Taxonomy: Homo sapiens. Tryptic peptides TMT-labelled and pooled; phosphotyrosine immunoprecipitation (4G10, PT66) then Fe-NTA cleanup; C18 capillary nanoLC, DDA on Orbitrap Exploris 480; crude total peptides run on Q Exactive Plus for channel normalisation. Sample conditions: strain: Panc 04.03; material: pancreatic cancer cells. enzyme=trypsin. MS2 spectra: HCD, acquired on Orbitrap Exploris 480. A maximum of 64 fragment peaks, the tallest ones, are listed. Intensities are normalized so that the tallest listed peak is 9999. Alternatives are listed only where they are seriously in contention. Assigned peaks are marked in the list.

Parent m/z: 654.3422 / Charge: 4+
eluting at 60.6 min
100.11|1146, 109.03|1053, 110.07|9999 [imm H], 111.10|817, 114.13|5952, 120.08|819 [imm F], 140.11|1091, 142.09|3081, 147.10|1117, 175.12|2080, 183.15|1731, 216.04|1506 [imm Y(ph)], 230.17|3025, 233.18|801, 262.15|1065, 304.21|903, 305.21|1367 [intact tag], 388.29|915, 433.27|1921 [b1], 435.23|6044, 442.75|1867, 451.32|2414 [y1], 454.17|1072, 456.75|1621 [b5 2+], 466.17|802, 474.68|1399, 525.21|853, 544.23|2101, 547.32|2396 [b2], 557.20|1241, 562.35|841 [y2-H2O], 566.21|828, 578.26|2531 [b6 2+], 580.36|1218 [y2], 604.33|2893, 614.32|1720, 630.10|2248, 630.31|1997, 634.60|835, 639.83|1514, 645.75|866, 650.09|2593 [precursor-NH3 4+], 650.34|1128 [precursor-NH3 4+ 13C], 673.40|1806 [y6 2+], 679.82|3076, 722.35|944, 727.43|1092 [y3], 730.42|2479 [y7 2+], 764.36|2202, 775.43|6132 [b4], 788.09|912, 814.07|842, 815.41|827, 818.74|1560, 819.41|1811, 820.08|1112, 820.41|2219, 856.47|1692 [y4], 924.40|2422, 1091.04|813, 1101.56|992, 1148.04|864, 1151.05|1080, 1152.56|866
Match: (+304.21)-QNLDHY(+79.97)NGK(+304.21)EFEK(+304.21) - 99%
Elemental formula: C95[13C]21H180N23[15N]6O36P | Theoretical neutral mass: 2613.3410 Da | Mass error: -0.5 ppm | Share of listed intensity explained: 37% | Protein match: Sickle tail protein homolog (KIAA1217, Q5T5P2) | Residues: 977-989 | Precursor neutral mass: 2613.340 Da | Residues the ladder does not order: L3-D4, G8-K9